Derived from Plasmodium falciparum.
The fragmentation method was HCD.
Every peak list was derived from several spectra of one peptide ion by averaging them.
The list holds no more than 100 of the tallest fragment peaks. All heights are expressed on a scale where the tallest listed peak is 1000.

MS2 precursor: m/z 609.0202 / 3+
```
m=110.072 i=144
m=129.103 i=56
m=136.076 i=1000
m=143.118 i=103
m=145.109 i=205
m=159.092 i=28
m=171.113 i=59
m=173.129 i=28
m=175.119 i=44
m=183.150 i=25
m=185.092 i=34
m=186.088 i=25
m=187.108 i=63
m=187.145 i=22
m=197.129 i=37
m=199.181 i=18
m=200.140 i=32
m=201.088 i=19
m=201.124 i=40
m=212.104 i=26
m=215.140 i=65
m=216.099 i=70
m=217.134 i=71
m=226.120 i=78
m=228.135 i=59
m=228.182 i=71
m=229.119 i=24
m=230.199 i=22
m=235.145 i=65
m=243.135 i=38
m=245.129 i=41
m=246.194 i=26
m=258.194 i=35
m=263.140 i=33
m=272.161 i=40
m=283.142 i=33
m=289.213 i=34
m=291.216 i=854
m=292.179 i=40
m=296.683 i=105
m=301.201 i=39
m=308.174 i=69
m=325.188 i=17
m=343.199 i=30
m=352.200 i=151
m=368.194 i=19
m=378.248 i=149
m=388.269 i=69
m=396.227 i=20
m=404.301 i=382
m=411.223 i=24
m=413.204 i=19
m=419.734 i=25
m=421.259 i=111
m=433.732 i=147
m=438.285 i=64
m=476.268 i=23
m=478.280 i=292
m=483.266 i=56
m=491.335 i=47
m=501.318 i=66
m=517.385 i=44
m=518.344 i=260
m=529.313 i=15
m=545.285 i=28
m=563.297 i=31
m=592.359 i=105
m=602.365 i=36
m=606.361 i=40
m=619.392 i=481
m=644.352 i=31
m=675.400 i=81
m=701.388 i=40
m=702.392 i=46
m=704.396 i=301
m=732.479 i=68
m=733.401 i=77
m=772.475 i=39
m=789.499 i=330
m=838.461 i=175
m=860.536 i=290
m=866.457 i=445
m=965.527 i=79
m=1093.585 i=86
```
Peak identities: 291.216 [y1]; 404.301 [y2]; 518.344 [y3]; 619.392 [y4]; 732.479 [y5]; 789.499 [y6]; 860.536 [y7]; 308.174 [b1]; 421.259 [b2]; 478.280 [b3]; 866.457 [b6]; 965.527 [b7]; 1093.585 [b9]; 501.318 [y3-NH3]; 602.365 [y4-NH3]; 772.475 [y6-NH3]; 838.461 [a6]; 143.118 [int. LG-CO]; 171.113 [int. LG]; 187.145 [int. IT-CO]; 197.129 [int. IT-H2O]; 200.140 [int. NL-CO]; 215.140 [int. IT]; 216.099 [int. TN]; 226.120 [int. PQ]; 228.135 [int. NL]; 235.145 [int. YV-CO]; 263.140 [int. YV]; 272.161 [int. GIT]; 283.142 [int. GPQ]; 343.199 [int. AGIT]; 396.227 [int. LGPQ]; 136.076 [imm. Y]; 145.109 [intact tag]
First choice: [iTRAQ4plex]-YLGPQYVAGITNLK[iTRAQ4plex] (confident)
Modifications: an iTRAQ 4-plex tag on the N-terminus and an iTRAQ 4-plex tag on K14
Formula: C80[13C]6H137N19[15N]2O22
Cleavages seen: 11 of 13